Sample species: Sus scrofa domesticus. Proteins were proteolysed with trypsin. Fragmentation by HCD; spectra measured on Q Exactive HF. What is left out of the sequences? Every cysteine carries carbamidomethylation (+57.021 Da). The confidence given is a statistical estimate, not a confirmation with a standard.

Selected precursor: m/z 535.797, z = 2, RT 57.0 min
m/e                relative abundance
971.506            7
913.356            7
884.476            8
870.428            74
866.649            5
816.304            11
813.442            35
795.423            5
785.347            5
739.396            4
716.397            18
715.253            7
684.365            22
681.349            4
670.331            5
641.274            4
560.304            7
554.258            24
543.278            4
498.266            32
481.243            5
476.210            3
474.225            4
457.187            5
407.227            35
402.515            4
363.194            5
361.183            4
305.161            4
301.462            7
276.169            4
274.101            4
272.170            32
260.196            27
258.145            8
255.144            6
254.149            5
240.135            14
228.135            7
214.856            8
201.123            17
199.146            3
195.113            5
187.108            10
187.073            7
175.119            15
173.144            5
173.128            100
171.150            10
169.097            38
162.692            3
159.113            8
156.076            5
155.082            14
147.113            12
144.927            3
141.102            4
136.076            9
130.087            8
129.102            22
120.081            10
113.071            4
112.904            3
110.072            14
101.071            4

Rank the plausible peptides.
VSAPGVQGDLK
Conf.: 99%

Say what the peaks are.
147.11: y1
260.20: y2
560.30: y5
716.40: y7
813.44: y8
407.23: y8²⁺
884.48: y9
971.51: y10
187.11: b2
258.15: b3
129.10: y1-H2O
130.09: y1-NH3
543.28: y5-NH3
169.10: b2-H2O
240.14: b3-H2O
159.11: a2
254.15: int PGV
554.26: int PGVQGD
101.07: imm Q

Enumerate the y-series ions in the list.
y1, y2, y5, y7, y8, y9 and y10.

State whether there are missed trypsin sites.
Missed sites: 0.

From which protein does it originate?
AHNAK nucleoprotein (AHNAK, A0ABB5UP96), residues 520 to 530 (shared; other genes: 9).